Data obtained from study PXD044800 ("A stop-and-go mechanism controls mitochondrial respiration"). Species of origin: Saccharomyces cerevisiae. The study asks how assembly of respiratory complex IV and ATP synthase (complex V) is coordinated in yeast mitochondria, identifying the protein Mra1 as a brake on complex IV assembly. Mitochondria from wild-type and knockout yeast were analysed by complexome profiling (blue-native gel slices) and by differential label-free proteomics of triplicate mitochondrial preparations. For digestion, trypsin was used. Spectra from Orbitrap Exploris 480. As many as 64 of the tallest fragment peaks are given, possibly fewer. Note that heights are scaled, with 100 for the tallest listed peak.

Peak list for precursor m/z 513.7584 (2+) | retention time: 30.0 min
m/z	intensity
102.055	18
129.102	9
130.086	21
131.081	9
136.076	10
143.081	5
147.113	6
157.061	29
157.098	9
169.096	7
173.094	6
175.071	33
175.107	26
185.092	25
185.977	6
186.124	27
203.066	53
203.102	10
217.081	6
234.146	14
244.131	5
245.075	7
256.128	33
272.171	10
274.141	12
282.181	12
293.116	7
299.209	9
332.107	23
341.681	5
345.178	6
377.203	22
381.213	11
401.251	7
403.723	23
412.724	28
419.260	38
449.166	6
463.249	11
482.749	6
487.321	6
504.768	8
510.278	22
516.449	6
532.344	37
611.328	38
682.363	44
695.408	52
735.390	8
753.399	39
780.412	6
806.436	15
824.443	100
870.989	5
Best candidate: SDEYLK(cam)SK (90%)
Mods: carbamidomethylation on K6
Monoisotopic mass: 1025.5029 Da
Bonds covered: 6 of 7
Peak annotations:
102.055	18	imm. E
129.102	9	y1-H2O
130.086	21	y1-NH3
131.081	9	unknown
136.076	10	imm. Y
143.081	5	unknown
147.113	6	y1
157.061	29	unknown
157.098	9	unknown
169.096	7	unknown
173.094	6	unknown
175.071	33	a2
175.107	26	unknown
185.092	25	unknown
185.977	6	unknown
186.124	27	unknown
203.066	53	b2
203.102	10	unknown
217.081	6	int. DE-CO
234.146	14	y2
244.131	5	unknown
245.075	7	int. DE
256.128	33	unknown
272.171	10	unknown
274.141	12	unknown
282.181	12	unknown
293.116	7	unknown
299.209	9	int. LK(cam)
332.107	23	b3
341.681	5	unknown
345.178	6	unknown
377.203	22	unknown
381.213	11	unknown
401.251	7	y3-H2O
403.723	23	y6-H2O 2+
412.724	28	y6 2+
419.260	38	y3
449.166	6	unknown
463.249	11	unknown
482.749	6	unknown
487.321	6	unknown
504.768	8	unknown
510.278	22	unknown
516.449	6	unknown
532.344	37	y4
611.328	38	unknown
682.363	44	unknown
695.408	52	y5
735.390	8	unknown
753.399	39	unknown
780.412	6	unknown
806.436	15	y6-H2O
824.443	100	y6
870.989	5	unknown